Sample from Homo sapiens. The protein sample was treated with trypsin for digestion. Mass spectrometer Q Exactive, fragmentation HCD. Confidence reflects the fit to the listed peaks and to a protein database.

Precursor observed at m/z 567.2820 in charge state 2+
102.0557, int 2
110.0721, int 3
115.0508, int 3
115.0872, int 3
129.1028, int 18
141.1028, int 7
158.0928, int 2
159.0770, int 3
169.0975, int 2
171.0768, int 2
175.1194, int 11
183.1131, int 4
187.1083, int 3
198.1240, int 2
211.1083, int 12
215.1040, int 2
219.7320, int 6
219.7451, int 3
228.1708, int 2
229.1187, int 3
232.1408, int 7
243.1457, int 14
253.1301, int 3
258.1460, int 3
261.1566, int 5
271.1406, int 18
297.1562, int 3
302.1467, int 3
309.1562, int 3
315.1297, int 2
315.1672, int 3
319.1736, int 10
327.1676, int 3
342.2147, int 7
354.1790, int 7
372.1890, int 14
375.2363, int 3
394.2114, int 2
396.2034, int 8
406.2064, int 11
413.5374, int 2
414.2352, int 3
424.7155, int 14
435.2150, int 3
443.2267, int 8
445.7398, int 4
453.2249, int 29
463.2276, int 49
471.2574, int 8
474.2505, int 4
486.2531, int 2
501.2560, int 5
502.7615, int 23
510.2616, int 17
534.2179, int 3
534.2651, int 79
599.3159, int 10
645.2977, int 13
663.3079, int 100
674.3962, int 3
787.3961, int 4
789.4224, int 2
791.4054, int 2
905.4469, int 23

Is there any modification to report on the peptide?
Yes, it bears acetylation on the N-terminus and a diglycine remnant of ubiquitin on K3.

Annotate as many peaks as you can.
[(102.0557, "a1+"), (158.0928, "y1-NH3+"), (175.1194, "y1+"), (211.1083, "b2-H2O+"), (229.1187, "b2+"), (232.1408, "y2+"), (302.1467, "y3-NH3+"), (319.1736, "y3+"), (327.1676, "b5-H2O++"), (342.2147, "internal VK[GG]"), (354.1790, "internal K[GG]E-H2O"), (372.1890, "internal K[GG]E"), (406.2064, "y4+"), (443.2267, "internal K[GG]EA"), (453.2249, "y8++"), (463.2276, "y5+"), (471.2574, "b3+"), (502.7615, "y9++"), (534.2651, "y6+"), (645.2977, "y7-H2O+"), (663.3079, "y7+"), (905.4469, "y8+")]

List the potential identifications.
[Acetyl]-SVK[GG]EAGSSGR [99%]

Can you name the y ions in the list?
y1, y2, y3, y4, y5, y6, y7, y8 and y9.

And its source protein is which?
Unconventional myosin-IXb (MYO9B, Q13459), residues 2 to 11.

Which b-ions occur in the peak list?
b2 and b3.

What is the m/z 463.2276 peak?
m/z 463.2276 is assigned as y5+, that is, the last 5 residues (GSSGR), charge 1+.